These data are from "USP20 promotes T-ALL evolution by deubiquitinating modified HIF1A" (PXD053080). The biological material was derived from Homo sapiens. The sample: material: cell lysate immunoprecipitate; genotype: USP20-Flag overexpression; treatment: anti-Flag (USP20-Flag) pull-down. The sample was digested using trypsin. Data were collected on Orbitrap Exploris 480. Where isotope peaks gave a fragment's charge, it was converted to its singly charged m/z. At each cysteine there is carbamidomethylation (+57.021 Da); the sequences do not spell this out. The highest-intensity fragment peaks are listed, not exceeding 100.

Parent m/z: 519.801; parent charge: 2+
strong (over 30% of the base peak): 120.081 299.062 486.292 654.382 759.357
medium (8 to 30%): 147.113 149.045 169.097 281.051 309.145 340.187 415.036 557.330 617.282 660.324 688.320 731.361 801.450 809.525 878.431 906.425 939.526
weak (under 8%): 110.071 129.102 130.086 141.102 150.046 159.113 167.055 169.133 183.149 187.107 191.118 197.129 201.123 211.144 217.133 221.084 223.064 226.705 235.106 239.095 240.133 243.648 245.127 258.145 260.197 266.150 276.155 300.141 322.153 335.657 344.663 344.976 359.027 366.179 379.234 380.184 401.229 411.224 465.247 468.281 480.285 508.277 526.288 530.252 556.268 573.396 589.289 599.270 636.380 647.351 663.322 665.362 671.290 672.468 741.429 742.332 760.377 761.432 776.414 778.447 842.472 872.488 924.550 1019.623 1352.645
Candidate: VPTSLSHGIK
Confidence: leaning, 80%
Assignments: 110.071: H immonium | 129.102: y1-H2O | 130.086: y1-NH3 | 147.113: y1 | 169.133: a2 | 197.129: b2 | 260.197: y2 | 480.285: b5-H2O | 636.380: y6-H2O | 741.429: y7 | 842.472: y8 | 939.526: y9